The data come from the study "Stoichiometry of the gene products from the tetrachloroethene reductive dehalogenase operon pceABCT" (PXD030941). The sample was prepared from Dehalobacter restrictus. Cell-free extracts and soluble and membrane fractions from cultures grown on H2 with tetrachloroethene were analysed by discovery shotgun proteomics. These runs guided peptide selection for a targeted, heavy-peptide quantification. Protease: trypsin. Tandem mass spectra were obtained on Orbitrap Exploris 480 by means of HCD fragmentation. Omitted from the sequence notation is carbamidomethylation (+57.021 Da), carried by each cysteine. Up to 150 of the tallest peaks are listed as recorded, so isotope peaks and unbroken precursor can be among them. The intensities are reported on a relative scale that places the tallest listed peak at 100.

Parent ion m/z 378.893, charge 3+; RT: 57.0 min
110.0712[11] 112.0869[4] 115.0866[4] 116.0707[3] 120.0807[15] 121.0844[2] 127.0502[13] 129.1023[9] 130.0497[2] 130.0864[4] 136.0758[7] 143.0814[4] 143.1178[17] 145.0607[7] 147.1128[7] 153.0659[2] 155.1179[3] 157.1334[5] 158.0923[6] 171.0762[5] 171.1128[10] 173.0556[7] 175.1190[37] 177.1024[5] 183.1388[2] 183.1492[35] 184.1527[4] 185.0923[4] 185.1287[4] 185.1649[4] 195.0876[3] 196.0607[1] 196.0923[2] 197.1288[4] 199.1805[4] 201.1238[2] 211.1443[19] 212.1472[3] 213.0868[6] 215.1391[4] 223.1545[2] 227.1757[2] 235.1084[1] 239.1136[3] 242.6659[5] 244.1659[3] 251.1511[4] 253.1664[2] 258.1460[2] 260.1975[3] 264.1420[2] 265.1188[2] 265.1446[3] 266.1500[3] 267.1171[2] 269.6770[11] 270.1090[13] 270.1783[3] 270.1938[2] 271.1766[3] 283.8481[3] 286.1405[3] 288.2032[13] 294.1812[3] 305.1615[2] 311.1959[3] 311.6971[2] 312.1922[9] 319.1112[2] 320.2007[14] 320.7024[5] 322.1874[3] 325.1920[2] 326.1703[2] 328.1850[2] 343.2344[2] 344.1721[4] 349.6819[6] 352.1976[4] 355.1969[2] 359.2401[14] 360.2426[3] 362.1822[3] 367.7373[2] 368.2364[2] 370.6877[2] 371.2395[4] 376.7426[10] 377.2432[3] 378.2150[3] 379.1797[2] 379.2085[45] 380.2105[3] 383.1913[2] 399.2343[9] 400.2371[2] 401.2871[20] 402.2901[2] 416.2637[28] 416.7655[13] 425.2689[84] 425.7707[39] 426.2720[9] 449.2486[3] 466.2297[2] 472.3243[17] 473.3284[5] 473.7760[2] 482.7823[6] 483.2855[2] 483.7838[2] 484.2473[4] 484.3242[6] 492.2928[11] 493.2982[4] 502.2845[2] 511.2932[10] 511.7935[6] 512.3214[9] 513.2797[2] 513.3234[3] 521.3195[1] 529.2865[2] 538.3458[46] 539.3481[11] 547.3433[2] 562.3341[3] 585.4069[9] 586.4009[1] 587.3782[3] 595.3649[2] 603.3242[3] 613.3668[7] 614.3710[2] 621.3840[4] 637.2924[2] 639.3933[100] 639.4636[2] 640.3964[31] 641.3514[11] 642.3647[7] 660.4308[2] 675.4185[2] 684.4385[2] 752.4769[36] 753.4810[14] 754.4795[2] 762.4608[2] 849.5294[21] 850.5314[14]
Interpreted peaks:
- 110.0712: imm. H
- 112.0869: imm. R-NH3
- 143.1178: a2
- 145.0607: int(GD-CO)
- 158.0923: y1-NH3
- 171.1128: b2
- 173.0556: int(GD)
- 175.1190: y1
- 183.1492: int(PL-CO)
- 184.1527: int(PL-CO) 13C
- 185.0923: int(DP-CO)
- 197.1288: int(LT-H2O)
- 199.1805: int(II-CO)
- 211.1443: int(PL)
- 212.1472: int(PL) 13C
- 213.0868: int(DP)
- 215.1391: int(LT)
- 223.1545: int(HI-CO)
- 227.1757: int(II)
- 239.1136: int(TH)
- 251.1511: int(HI)
- 258.1460: a3
- 269.6770: y4++
- 270.1090: int(GDP)
- 270.1783: y4++ 13C
- 270.1938: y2-H2O
- 271.1766: y2-NH3
- 283.8481: y7+++
- 286.1405: b3
- 288.2032: y2
- 294.1812: int(PLT-H2O)
- 311.1959: y5-H2O++
- 311.6971: y5-H2O++ 13C
- 312.1922: int(PLT)
- 320.2007: y5++
- 320.7024: y5++ 13C
- 326.1703: int(DPL)
- 352.1976: int(LTH)
- 355.1969: a4
- 367.7373: y6-H2O++
- 376.7426: y6++
- 377.2432: y6++ 13C
- 383.1913: b4
- 401.2871: y3
- 402.2901: y3 13C
- 416.2637: y7-H2O++
- 416.7655: y7-H2O++ 13C
- 425.2689: y7++
- 425.7707: y7++ 13C
- 426.2720: y7++ 13C2
- 449.2486: int(PLTH)
- 473.7760: y8-H2O++
- 482.7823: y8++
- 483.2855: y8++ 13C
- 483.7838: y8++ 13C2
- 502.2845: y9-H2O++
- 511.2932: y9++
- 511.7935: y9++ 13C
- 521.3195: y4-NH3
- 538.3458: y4
- 539.3481: y4 13C
- 562.3341: int(PLTHI)
- 621.3840: y5-H2O
- 639.3933: y5
- 640.3964: y5 13C
- 675.4185: int(PLTHII)
- 752.4769: y6
- 753.4810: y6 13C
- 754.4795: y6 13C2
- 849.5294: y7
- 850.5314: y7 13C
Hits:
  IGDPLTHIIR (confident)
Modifications: none | Chemical formula: C51H87N15O14 | Calculated monoisotopic mass: 1133.6557 Da | Share of listed intensity explained: 69%